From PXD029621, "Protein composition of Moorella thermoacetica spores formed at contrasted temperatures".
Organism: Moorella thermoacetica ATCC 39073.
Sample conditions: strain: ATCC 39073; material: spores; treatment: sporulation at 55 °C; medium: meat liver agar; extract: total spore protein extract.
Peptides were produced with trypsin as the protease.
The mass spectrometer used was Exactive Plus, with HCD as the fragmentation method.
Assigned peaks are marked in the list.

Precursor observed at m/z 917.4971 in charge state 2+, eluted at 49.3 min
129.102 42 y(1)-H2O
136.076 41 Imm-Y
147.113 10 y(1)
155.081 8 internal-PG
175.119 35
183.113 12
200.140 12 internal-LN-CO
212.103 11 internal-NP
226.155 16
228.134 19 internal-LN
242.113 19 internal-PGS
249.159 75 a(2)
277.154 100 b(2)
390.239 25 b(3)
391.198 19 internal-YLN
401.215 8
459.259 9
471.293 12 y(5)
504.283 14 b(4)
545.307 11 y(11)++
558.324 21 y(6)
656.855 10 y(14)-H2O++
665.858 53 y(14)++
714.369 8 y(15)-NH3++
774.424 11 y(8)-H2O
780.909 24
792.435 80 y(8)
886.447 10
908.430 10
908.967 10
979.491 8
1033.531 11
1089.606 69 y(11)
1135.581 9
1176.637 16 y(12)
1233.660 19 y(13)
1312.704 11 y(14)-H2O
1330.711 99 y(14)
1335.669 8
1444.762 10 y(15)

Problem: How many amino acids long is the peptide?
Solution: Residue count: 18.

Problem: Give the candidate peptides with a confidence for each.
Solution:
1. LYLNPGSPSLPHSGPLGK: 99%

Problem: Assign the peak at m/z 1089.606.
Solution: You are looking at y(11) at m/z 1089.606, which corresponds to the last 11 residues (PSLPHSGPLGK), charge 1+.

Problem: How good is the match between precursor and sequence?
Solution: The error is +0.6 ppm relative to the theoretical m/z of 917.4965.

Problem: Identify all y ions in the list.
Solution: y1, y5, y6, y8, y11, y12, y13, y14 and y15.